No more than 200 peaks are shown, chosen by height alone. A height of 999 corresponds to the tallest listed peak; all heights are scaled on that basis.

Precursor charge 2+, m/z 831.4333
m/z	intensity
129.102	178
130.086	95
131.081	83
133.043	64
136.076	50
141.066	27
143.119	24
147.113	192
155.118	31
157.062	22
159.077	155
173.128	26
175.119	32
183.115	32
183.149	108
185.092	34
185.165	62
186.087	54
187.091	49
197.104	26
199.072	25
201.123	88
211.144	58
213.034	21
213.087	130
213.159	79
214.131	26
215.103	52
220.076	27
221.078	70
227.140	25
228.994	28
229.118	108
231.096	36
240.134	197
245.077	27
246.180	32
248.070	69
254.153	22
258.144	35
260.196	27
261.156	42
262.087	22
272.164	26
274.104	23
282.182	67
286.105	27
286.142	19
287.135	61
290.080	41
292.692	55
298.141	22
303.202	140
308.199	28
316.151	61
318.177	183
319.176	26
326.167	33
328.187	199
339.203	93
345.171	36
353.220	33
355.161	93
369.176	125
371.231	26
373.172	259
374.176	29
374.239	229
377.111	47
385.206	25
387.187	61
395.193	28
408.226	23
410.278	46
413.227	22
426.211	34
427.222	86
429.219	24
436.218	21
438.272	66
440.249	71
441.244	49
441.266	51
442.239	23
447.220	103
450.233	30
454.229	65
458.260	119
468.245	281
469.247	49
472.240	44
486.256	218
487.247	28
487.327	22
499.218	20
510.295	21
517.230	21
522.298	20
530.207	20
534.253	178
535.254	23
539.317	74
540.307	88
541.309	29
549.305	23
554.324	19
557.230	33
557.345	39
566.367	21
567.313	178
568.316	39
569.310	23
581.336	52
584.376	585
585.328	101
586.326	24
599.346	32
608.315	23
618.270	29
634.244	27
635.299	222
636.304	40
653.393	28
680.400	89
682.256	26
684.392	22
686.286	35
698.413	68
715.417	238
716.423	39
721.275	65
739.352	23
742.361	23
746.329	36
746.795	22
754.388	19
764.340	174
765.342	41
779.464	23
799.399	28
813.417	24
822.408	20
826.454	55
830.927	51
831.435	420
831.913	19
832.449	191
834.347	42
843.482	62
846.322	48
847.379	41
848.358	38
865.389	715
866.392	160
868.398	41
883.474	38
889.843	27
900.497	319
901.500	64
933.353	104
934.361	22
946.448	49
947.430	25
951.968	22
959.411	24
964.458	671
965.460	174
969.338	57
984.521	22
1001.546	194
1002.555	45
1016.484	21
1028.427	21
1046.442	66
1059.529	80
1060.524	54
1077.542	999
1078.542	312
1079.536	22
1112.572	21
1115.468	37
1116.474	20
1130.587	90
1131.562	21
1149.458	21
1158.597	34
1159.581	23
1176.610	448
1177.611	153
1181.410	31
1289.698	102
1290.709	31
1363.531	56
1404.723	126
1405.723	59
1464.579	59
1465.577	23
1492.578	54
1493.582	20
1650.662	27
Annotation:
129.102,y1-H2O
130.086,y1-NH3
131.081,a2
141.066,b2-H2O
147.113,y1
159.077,b2
173.128,TV-CO internal
183.115,TV-H2O internal
185.165,LV-CO internal
201.123,TV internal
213.087,TE-H2O internal
213.159,LV internal
215.103,VD internal
229.118,DL internal
231.096,TE internal
240.134,b3-H2O
258.144,b3
261.156,y2
274.104,SEG internal
298.141,TVD-H2O internal
316.151,TVD internal
318.177,y3
328.187,VDL internal
355.161,b4-H2O
373.172,b4
374.176,b4 isotope
447.220,y4
458.260,a5
468.245,b5-H2O
469.247,b5-H2O isotope
486.256,b5
517.230,y5-NH3
534.253,y5
535.254,y5 isotope
567.313,b6-H2O
568.316,b6-H2O isotope
585.328,b6
586.326,b6 isotope
618.270,y6-NH3
635.299,y6
636.304,y6 isotope
680.400,b7-H2O
698.413,b7
746.329,y7-H2O
764.340,y7
765.342,y7 isotope
779.464,b8-H2O
831.435,parent 2+
847.379,y8-H2O
848.358,y8-NH3
865.389,y8
866.392,y8 isotope
946.448,y9-H2O
947.430,y9-NH3
964.458,y9
965.460,y9 isotope
1059.529,y10-H2O
1060.524,y10-H2O isotope
1077.542,y10
1078.542,y10 isotope
1079.536,y10 2nd isotope
1158.597,y11-H2O
1159.581,y11-NH3
1176.610,y11
1177.611,y11 isotope
1289.698,y12
1290.709,y12 isotope
1404.723,y13
1405.723,y13 isotope
Peptide matches:
1. GTVDLVLVTETSEGNK (99%)
PTMs: none
Chemical formula: C70H120N18O28
Calculated mass: 1660.8519 Da
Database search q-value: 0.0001
Measured neutral mass: 1660.852 Da

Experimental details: Sample conditions: organism: Metallosphaera javensis; material: whole cells; treatment: none (host monoculture). Digestion enzyme: trypsin. Instrument used: Orbitrap Exploris 480. Fragmentation used: HCD.